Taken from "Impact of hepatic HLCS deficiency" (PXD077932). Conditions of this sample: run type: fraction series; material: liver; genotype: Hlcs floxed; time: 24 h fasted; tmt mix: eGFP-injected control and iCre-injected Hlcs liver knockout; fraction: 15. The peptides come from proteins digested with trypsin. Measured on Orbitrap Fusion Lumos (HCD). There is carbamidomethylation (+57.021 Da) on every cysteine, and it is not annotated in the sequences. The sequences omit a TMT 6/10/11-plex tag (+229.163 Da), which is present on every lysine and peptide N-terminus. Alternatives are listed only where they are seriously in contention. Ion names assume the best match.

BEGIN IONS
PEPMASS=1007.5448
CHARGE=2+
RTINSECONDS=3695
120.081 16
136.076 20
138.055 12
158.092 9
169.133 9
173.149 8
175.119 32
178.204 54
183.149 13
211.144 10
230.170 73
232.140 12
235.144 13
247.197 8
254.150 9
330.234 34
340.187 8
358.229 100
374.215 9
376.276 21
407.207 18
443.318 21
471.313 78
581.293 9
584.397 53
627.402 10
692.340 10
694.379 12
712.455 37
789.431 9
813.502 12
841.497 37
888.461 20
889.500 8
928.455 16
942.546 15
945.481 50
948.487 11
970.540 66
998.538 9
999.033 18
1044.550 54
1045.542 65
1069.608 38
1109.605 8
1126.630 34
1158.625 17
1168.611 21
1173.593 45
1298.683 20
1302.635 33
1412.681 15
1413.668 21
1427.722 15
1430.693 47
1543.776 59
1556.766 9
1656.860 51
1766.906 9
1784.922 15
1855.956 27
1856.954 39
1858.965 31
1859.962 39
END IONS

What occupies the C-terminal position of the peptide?
It is arginine (R).

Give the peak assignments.
y1-NH3 158.092, y1 175.119, whole tag 230.170, VGP internal 254.150, a1 330.234, b1 358.229, y3 407.207, a2 443.318, b2 471.313, b3 584.397, y6 692.340, b4 712.455, a5 813.502, b5 841.497, y8 888.461, y9-NH3 928.455, a6 942.546, y9 945.481, b6 970.540, prec-H2O(2+) 998.538, prec-NH3(2+) 999.033, y10 1044.550, b7 1069.608, b8-NH3 1109.605, b8 1126.630, y11 1173.593, y12 1302.635, y13-H2O 1412.681, y13-NH3 1413.668, y13 1430.693, y14 1543.776, y15 1656.860

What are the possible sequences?
* QLLQEEVGPVGVETMR: 0.99

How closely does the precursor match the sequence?
A theoretical m/z of 1007.5457 puts the error at -0.9 ppm.

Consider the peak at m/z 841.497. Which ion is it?
The ion b5 gives the peak at m/z 841.497; it corresponds to the first 5 residues (QLLQE), charge 1+.

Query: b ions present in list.
b1, b2, b3, b4, b5, b6, b7 and b8.